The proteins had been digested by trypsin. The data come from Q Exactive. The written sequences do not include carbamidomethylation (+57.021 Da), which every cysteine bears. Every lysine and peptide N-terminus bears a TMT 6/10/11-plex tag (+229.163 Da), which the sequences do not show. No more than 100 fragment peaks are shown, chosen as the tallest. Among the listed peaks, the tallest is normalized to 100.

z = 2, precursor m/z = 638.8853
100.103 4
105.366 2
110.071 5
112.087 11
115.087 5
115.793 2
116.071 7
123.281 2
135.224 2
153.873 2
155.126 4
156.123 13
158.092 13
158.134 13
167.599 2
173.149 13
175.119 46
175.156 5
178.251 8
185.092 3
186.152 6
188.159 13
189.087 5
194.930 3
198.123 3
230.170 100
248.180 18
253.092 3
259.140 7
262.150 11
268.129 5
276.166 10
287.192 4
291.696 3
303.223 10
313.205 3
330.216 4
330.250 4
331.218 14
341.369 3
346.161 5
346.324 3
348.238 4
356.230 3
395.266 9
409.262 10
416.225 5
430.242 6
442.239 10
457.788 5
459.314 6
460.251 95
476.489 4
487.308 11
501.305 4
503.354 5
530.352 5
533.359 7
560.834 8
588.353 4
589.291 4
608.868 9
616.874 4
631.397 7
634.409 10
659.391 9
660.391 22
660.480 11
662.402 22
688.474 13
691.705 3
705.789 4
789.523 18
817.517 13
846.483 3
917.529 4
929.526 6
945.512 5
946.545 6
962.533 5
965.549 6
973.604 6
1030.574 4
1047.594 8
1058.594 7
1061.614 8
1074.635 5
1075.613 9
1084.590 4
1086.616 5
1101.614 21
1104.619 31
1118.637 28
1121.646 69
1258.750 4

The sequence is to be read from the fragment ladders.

From precursor m/z 638.8853 and charge 2+, the neutral mass comes to 1275.756 Da.

y ions in order from the C-terminus, measured from water plus a proton (19.018):
y1 175.119: +156.101 = R
y2 276.166: +101.047 = T
y4 460.251: +184.085 = a gap, perhaps P + S
y5 589.291: +129.040 = E
y6 946.545: +357.254 = K(+229.16)
From the last y ion to the whole peptide (MH+): 330.22 = T with the terminal +229.16

Start at 1.007 (a proton) and follow the b series from the N-terminus:
b1 331.218: +330.211 = T with the terminal +229.16
b2 688.474: +357.256 = K(+229.16)
b3 817.517: +129.043 = E

What the steps support is TKE<184.085>TR; they leave the rest open.

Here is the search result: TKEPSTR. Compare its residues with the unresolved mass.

PS weighs 184.085, for the gap of 184.085.
The whole peptide comes to 1275.755 Da, against 1275.756 measured.

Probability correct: 0.95
Peak annotations:
230.170 → cleaved tag
460.251 → y4
175.119 → y1
789.523 → a3
331.218 → b1
817.517 → b3
158.092 → y1-NH3
688.474 → b2
660.480 → a2
112.087 → imm(R-NH3)
442.239 → y4-H2O
303.223 → a1
276.166 → y2
259.140 → y2-NH3
929.526 → y6-NH3
946.545 → y6
457.788 → b4^2+
501.305 → b5^2+
589.291 → y5